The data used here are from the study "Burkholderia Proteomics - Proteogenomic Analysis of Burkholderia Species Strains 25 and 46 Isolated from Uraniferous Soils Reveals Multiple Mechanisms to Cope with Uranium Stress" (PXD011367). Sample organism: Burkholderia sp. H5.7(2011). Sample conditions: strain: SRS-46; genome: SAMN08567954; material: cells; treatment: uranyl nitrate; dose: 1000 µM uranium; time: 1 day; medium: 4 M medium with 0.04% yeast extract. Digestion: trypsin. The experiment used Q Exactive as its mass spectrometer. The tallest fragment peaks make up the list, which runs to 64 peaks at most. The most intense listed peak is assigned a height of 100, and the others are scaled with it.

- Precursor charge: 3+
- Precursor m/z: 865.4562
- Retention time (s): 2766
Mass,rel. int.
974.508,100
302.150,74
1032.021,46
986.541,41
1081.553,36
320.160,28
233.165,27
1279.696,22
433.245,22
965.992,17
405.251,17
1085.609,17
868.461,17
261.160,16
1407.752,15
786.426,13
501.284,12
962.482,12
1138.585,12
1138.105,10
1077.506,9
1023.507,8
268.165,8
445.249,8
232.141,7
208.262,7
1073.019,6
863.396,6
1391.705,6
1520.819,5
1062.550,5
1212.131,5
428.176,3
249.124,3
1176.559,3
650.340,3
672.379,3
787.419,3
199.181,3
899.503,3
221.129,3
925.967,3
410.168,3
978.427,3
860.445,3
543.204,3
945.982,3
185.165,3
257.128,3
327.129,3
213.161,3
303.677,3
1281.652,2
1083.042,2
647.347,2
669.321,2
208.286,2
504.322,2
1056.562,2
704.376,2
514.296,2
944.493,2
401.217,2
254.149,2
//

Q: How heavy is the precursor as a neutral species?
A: 2593.347 Da, the result of (m/z minus 1.00728) times 3.

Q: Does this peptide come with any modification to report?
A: Yes. Modification list: carbamidomethylation on H13.

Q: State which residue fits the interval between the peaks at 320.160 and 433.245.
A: Difference 113.085, in line with leucine or isoleucine (L/I) (residue mass 113.084).

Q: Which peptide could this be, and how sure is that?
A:
  ATFIVDPDNTIQH(cam)VSINNLNVGR (very likely)

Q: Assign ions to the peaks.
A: int. IV-CO = 185.17; int. IV = 213.16; int. TF-CO = 221.13; y2 = 232.14; int. FI-CO = 233.17; int. TF = 249.12; int. FI = 261.16; b3-H2O = 302.15; b3 = 320.16; int. PDN = 327.13; a4 = 405.25; int. PDNT = 428.18; b4 = 433.25; y4 = 445.25; b5-H2O = 514.30; b6 = 647.35; int. PDNTIQ = 669.32; y6 = 672.38; y12²⁺ = 704.38; y7 = 786.43; y15²⁺ = 868.46; y8 = 899.50; y16²⁺ = 925.97; y17-NH3²⁺ = 965.99; y17²⁺ = 974.51; y9 = 986.54; y18-NH3²⁺ = 1023.51; y18²⁺ = 1032.02; y19-NH3²⁺ = 1073.02; y19²⁺ = 1081.55; y10 = 1085.61; y20²⁺ = 1138.11; y11 = 1279.70; y12 = 1407.75; y13 = 1520.82